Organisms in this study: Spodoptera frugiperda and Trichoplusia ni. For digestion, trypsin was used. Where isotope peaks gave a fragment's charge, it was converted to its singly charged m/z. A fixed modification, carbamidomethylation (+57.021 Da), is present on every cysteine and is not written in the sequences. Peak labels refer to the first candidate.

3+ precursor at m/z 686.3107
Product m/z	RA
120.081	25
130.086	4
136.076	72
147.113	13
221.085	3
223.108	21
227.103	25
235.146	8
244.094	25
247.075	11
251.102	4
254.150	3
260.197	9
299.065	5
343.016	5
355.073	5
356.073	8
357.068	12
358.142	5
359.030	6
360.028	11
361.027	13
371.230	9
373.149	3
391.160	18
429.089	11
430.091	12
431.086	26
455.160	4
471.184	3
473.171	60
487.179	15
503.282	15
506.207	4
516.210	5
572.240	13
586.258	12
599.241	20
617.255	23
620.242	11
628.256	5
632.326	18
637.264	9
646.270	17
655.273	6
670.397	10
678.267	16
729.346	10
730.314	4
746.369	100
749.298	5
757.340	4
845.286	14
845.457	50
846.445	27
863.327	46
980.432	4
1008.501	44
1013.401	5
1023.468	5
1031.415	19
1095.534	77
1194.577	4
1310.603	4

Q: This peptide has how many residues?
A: Residues: 17.

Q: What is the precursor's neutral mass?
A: Computed: 2055.910 Da. Method: (m/z − 1.00728) × 3.

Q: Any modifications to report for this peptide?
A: No.

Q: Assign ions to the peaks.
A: y1+ at 147.11 | y2+ at 260.20 | y4+ at 503.28 | y5+ at 632.33 | y6+ at 746.37 | y8+ at 1008.50 | y9+ at 1095.53 | b2+ at 244.09 | b3+ at 391.16 | b5+ at 617.26 | b7+ at 863.33 | y1-NH3+ at 130.09 | y3-H2O+ at 371.23 | y6-NH3+ at 729.35 | b3-H2O+ at 373.15 | b4-NH3+ at 471.18 | b5-H2O+ at 599.24 | b9-H2O+ at 1031.42 | internal SY-CO at 223.11 | internal PE at 227.10 | internal MD at 247.08 | internal SY at 251.10 | internal PEM at 358.14 | internal PEMD at 473.17 | internal NENE at 487.18 | internal PEMDV at 572.24 | imm F at 120.08 | imm Y at 136.08

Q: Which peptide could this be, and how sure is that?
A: QDFPEMDVSYVNENEIK [99%]

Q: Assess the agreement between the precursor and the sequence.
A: Error in ppm: +0.4 (calculated m/z 686.3105).

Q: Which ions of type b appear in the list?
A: b2, b3, b5 and b7.

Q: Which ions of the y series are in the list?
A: y1, y2, y4, y5, y6, y8 and y9.

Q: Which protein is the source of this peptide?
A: Protein PBDC1 (LOC113505832, A0A7E5WVB2, Trichoplusia ni), residues 59 to 75.